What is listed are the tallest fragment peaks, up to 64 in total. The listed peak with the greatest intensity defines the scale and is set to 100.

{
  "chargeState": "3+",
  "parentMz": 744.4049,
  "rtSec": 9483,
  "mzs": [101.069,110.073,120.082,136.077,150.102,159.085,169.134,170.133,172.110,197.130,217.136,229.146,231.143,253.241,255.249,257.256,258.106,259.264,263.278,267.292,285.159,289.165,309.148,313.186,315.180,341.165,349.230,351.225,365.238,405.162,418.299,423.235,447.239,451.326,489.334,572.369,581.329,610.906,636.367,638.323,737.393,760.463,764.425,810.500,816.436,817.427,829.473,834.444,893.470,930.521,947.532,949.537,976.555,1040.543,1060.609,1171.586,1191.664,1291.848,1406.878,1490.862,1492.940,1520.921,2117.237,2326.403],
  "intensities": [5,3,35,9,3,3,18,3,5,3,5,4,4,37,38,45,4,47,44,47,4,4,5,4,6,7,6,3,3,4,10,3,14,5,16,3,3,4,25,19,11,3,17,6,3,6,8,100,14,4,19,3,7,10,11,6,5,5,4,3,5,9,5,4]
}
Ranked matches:
1) (tmtpro)-LAM(ox)QEFMILPVGASTFR (confidence 0.99)
Formula: C95[13C]7H164N22[15N]2O27S2
Theoretical neutral mass: 2230.1815 Da
Matched intensity: 45%
Observed mass: 2230.193 Da
Interpreted peaks: 120.08 (imm(F)), 169.13 (internal PV-CO), 197.13 (internal PV), 258.11 (internal QE), 418.30 (b1), 423.24 (y3), 489.33 (b2), 572.37 (b3-CH4SO), 636.37 (b3), 638.32 (y6), 737.39 (y7), 764.43 (b4), 816.44 (y8-H2O), 817.43 (y8-NH3), 829.47 (b5-CH4SO), 834.44 (y8), 893.47 (b5), 930.52 (y9-NH3), 947.53 (y9), 1040.54 (b6), 1060.61 (y10), 1171.59 (b7), 1191.66 (y11)

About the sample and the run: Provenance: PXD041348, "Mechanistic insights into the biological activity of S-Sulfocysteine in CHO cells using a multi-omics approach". Material from Cricetulus griseus was analysed. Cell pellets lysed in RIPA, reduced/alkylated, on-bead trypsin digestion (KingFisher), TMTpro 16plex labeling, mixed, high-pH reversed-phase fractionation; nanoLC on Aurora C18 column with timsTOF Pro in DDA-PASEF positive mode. Recorded for this sample: run type: fraction series; strain: CHO-K1 GS; material: cells; extract: tryptic peptides, high pH reversed-phase fraction; fraction: fraction 4. Cleaved with trypsin. The data come from timsTOF Pro.